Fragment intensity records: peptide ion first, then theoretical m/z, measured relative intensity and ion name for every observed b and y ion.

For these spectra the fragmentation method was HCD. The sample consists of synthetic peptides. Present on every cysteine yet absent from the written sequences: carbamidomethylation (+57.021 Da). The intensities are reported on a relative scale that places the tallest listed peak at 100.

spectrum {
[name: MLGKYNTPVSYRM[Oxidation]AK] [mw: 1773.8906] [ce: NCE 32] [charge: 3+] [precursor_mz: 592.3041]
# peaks
147.113 [7] y1 / 245.132 [20] b2 / 302.153 [4] b3 / 342.679 [1] y5++ / 365.185 [1] y3 / 386.195 [3] y6++ /
404.705 [2] b7++ / 430.248 [3] b4 / 453.231 [2] b8++ / 484.255 [29] y8++ / 521.286 [4] y4 / 534.779 [8] y9++ /
546.281 [8] b10++ / 591.800 [20] y10++ / 593.312 [3] b5 / 673.332 [48] y11++ / 684.350 [5] y5 / 737.380 [11] y12++ /
765.890 [100] y13++ / 771.382 [29] y6 / 808.402 [10] b7 / 814.900 [1] b14++ / 822.432 [21] y14++ / 870.450 [7] y7 /
967.503 [33] y8 / 1004.523 [3] b9 / 1068.551 [4] y9 / 1182.594 [3] y10 / 1345.657 [3] y11
}

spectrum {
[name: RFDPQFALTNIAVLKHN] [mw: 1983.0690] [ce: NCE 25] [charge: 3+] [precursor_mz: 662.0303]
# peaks
133.061 [20] y1 / 270.120 [30] y2 / 341.206 [10] y6++ / 396.195 [30] b6++ / 398.215 [10] y3 / 419.204 [30] b3 /
431.714 [50] b7++ / 454.769 [10] y8++ / 488.256 [30] b8++ / 505.293 [20] y9++ / 511.299 [20] y4 / 538.780 [30] b9++ /
595.801 [10] b10++ / 610.367 [40] y5 / 644.315 [30] b5 / 652.343 [60] b11++ / 681.404 [100] y6 / 687.862 [20] b12++ /
737.396 [10] b13++ / 783.444 [20] y14++ / 791.383 [30] b6 / 794.488 [10] y7 / 862.421 [50] b7 / 908.531 [30] y8 /
975.505 [30] b8 / 1009.579 [20] y9 / 1076.552 [10] b9 / 1190.595 [30] b10
}

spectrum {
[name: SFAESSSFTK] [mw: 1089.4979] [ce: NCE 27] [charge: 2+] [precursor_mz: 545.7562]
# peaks
147.113 [3] y1 / 235.108 [53] b2 / 248.160 [4] y2 / 306.145 [20] b3 / 395.229 [2] y3 / 428.706 [3] y8++ /
435.187 [5] b4 / 482.261 [4] y4 / 502.240 [6] y9++ / 522.219 [1] b5 / 569.293 [9] y5 / 656.325 [36] y6 /
785.368 [40] y7 / 856.405 [100] y8
}

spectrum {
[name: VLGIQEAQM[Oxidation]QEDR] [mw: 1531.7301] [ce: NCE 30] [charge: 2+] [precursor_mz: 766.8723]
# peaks
175.119 [20] y1 / 213.160 [52] b2 / 270.181 [100] b3 / 290.146 [17] y2 / 383.265 [15] b4 / 419.188 [14] y3 /
511.324 [7] b5 / 547.247 [23] y4 / 575.743 [17] y9++ / 632.285 [2] y10++ / 640.366 [5] b6 / 660.796 [3] y11++ /
694.282 [30] y5 / 711.404 [2] b7 / 717.338 [8] y12++ / 822.341 [36] y6 / 893.378 [60] y7 / 1022.421 [78] y8 /
1150.479 [87] y9 / 1263.563 [6] y10 / 1320.585 [53] y11
}

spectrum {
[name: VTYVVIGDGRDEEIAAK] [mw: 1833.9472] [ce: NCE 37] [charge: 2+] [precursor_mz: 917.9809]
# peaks
147.113 [66] y1 / 201.123 [51] b2 / 218.150 [53] y2 / 289.187 [46] y3 / 364.187 [100] b3 / 402.271 [15] y4 /
463.255 [85] b4 / 562.324 [15] b5 / 988.506 [78] y9 / 1103.533 [17] y10 / 1160.554 [73] y11 / 1175.605 [8] b11 /
1273.638 [75] y12 / 1372.707 [68] y13 / 1433.691 [32] b13 / 1471.775 [15] y14 / 1546.775 [8] b14 / 1617.812 [8] b15 /
1634.838 [8] y15
}

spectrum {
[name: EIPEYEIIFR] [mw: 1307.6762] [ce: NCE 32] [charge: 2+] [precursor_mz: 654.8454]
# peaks
175.119 [6] y1 / 243.134 [7] b2 / 322.187 [7] y2 / 435.271 [12] y3 / 533.782 [100] y8++ / 548.355 [18] y4 /
632.293 [5] b5 / 677.398 [22] y5 / 840.461 [78] y6 / 969.504 [36] y7 / 1066.557 [72] y8
}

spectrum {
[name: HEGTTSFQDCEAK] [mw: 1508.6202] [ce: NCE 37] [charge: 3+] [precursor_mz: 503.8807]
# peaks
147.113 [38] y1 / 213.093 [2] b4++ / 218.150 [68] y2 / 254.115 [3] y4++ / 267.109 [100] b2 / 324.130 [20] b3 /
347.193 [21] y3 / 425.178 [23] b4 / 449.192 [3] y7++ / 507.223 [64] y4 / 526.226 [22] b5 / 613.258 [58] b6 /
622.250 [97] y5 / 750.309 [57] y6 / 760.326 [9] b7 / 897.377 [16] y7 / 984.409 [4] y8
}

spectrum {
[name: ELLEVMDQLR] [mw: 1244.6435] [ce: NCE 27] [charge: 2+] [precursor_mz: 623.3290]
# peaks
175.119 [8] y1 / 243.134 [86] b2 / 288.203 [5] y2 / 331.668 [1] y5++ / 356.218 [14] b3 / 381.202 [5] y6++ /
416.262 [13] y3 / 445.724 [1] y7++ / 485.261 [12] b4 / 502.266 [10] y8++ / 531.289 [33] y4 / 584.329 [5] b5 /
662.329 [100] y5 / 761.397 [96] y6 / 890.440 [81] y7 / 1003.524 [60] y8
}

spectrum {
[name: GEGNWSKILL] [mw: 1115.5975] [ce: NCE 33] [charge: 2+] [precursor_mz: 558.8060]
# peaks
132.102 [56] y1 / 187.071 [53] b2 / 244.093 [12] b3 / 245.186 [50] y2 / 358.136 [13] b4 / 486.365 [15] y4 /
544.215 [18] b5 / 573.397 [37] y5 / 631.247 [11] b6 / 759.342 [27] b7 / 759.476 [19] y6 / 872.426 [100] b8 /
930.541 [8] y8 / 985.510 [21] b9
}

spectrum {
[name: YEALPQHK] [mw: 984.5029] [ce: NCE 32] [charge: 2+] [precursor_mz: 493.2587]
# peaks
147.113 [4] y1 / 255.145 [3] y4++ / 284.172 [36] y2 / 293.113 [60] b2 / 347.206 [2] y6++ / 364.150 [39] b3 /
411.727 [2] y7++ / 412.230 [3] y3 / 509.283 [100] y4 / 622.367 [14] y5 / 693.404 [51] y6 / 822.447 [18] y7
}

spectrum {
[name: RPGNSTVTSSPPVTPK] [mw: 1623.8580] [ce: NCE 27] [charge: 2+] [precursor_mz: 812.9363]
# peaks
244.166 [6] y2 / 345.213 [2] y3 / 638.387 [2] y6 / 691.357 [1] b14++ / 812.451 [8] y8 / 813.421 [100] b8 /
987.485 [3] b10 / 1280.659 [2] b13 / 1381.707 [5] b14
}

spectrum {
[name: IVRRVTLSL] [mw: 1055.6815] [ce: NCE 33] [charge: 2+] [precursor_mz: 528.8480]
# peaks
132.102 [5] y1 / 219.134 [12] y2 / 263.185 [2] b4++ / 363.243 [2] b6++ / 419.785 [2] b7++ / 463.301 [6] b8++ /
472.306 [100] y8++ / 688.435 [2] y6
}

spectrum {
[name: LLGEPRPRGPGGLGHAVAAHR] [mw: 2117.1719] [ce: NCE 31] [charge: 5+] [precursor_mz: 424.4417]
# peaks
156.593 [1] y2++ / 175.119 [27] y1 / 227.175 [10] b2 / 227.630 [3] y4++ / 277.164 [5] y5++ / 284.197 [2] b3 /
312.178 [7] y2 / 312.682 [5] y6++ / 381.212 [4] y7++ / 383.215 [22] y3 / 452.585 [10] y14+++ / 454.252 [100] y4 /
466.265 [1] y9++ / 484.936 [15] y15+++ / 498.948 [2] b15+++ / 523.286 [1] y11++ / 553.320 [66] y5 / 569.320 [3] y17+++ /
571.812 [2] y12++ / 579.329 [2] b18+++ / 594.336 [6] b12++ / 612.335 [1] y18+++ / 624.358 [50] y6 / 631.342 [2] y19+++ /
678.374 [3] y14++ / 679.389 [9] b14++ / 726.900 [7] y15++
}